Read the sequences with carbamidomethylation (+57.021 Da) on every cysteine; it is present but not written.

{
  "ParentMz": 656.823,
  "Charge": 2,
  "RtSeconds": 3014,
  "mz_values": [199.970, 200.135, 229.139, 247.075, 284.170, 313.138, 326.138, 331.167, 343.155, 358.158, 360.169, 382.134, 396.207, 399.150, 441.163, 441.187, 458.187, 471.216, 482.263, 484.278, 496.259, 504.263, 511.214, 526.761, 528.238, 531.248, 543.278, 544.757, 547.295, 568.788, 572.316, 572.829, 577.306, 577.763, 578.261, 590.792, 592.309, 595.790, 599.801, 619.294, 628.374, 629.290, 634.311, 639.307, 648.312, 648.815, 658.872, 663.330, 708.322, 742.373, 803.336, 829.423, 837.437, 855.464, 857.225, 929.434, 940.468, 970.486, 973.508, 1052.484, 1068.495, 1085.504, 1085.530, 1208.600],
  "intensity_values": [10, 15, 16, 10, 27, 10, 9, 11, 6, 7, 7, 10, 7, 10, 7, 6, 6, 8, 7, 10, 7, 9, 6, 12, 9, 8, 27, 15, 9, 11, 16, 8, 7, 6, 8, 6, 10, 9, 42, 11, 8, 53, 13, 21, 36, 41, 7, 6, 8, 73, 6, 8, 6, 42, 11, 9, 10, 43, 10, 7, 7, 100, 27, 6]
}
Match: NLDDLLTDEHK (secure, 99%)
PTMs: none
Matched intensity: 55%
Backbone bonds with an ion: 8 of 10
Neutral mass: 1311.631 Da
Specificity: one end was not made by the enzyme
Order taken from the database: D8-E9, H10-K11
Marked peaks: a2 = 200.135 | y2 = 284.170 | b3-NH3 = 326.138 | b3 = 343.155 | int. DEH = 382.134 | b4-NH3 = 441.163 | b4 = 458.187 | y4-NH3 = 511.214 | y4 = 528.238 | y10-H2O++ = 590.792 | y10++ = 599.801 | y5 = 629.290 | prec-NH3++ = 648.312 | prec-NH3++ isotope = 648.815 | y6 = 742.373 | y7-H2O = 837.437 | y7 = 855.464 | y8 = 970.486 | y9-NH3 = 1068.495 | y9 = 1085.504

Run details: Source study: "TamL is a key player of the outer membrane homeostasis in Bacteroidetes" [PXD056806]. The specimen is from Flavobacterium johnsoniae. Conditions of this sample: medium: CYE medium. The digesting enzyme was trypsin. These spectra were measured on timsTOF Pro.